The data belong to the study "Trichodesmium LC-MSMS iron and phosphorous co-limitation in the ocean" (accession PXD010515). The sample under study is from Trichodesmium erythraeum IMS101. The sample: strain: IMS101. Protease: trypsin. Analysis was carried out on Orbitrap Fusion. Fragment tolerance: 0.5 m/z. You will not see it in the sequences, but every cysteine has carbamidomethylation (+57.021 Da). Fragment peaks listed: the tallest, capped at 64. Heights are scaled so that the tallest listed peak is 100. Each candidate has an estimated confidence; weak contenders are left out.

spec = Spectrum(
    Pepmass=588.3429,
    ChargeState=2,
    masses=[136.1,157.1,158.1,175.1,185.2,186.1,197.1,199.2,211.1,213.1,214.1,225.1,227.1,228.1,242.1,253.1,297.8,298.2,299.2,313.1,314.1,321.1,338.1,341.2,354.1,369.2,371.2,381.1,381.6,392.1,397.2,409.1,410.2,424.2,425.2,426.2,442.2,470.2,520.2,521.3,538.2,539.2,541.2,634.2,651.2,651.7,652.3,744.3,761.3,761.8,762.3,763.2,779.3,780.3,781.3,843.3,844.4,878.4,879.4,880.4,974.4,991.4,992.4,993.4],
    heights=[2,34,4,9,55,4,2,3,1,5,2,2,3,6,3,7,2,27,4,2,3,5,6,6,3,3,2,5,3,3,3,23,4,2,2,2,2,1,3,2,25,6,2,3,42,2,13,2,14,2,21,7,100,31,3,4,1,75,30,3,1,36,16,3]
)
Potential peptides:
1. ALLVQLEAYR 99%
PTMs: none; Organism: Trichodesmium erythraeum; Residues the ladder does not order: A1-L2
Annotation: 175.1: y1 | 338.1: y2 | 409.1: y3 | 538.2: y4 | 651.2: y5 | 779.3: y6 | 878.4: y7 | 991.4: y8 | 185.2: b2 | 298.2: b3 | 397.2: b4 | 321.1: y2-NH3 | 392.1: y3-NH3 | 520.2: y4-H2O | 634.2: y5-NH3 | 761.3: y6-H2O | 762.3: y6-NH3 | 157.1: a2 | 369.2: a4 | 136.1: immonium Y | 410.2: y3 isotope | 539.2: y4 isotope | 763.2: y6-NH3 isotope | 780.3: y6 isotope | 879.4: y7 isotope | 992.4: y8 isotope